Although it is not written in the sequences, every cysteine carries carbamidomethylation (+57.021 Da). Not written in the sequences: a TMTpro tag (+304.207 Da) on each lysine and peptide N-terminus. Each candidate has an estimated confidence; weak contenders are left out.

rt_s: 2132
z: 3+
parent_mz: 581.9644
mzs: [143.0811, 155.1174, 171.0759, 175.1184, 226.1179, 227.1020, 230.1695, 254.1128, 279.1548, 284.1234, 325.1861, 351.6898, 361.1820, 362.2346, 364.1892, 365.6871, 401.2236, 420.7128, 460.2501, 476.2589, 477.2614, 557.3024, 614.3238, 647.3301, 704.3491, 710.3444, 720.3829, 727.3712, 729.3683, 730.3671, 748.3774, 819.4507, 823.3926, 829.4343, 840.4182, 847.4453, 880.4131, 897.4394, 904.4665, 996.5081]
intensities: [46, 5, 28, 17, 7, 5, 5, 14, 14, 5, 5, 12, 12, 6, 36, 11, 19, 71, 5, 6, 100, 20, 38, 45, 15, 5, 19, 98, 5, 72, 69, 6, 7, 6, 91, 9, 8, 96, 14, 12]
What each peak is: [(175.1184, "y1 +R"), (361.1820, "y3 +GE"), (460.2501, "y4 +V"), (557.3024, "y5 +P"), (279.1548, "y5^2+"), (614.3238, "y6 +G"), (727.3712, "y7 +P[Oxidation]"), (364.1892, "y7^2+"), (840.4182, "y8 +P[Oxidation]"), (420.7128, "y8^2+"), (897.4394, "y9 +G"), (996.5081, "y10 +V"), (362.2346, "b1 +G"), (477.2614, "b2 +D"), (647.3301, "b4 +P[Oxidation]G"), (748.3774, "b5 +T"), (847.4453, "b6 +V"), (904.4665, "b7 +G"), (710.3444, "y7-NH3"), (823.3926, "y8-NH3"), (880.4131, "y9-NH3"), (730.3671, "b5-H2O"), (829.4343, "b6-H2O"), (720.3829, "a5"), (819.4507, "a6"), (143.0811, "int(P[Oxidation]G-CO)"), (171.0759, "int(P[Oxidation]G)"), (227.1020, "int(P[Oxidation]P[Oxidation])"), (284.1234, "int(GP[Oxidation]P[Oxidation])")]
What it could be:
1. GDP[Oxidation]GTVGP[Oxidation]P[Oxidation]GPVGER [likely, 75%]
2. something else [long shot, 25%]

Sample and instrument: The sample is from Homo sapiens. Digestion: trypsin. These are HCD spectra acquired on Orbitrap Exploris 480.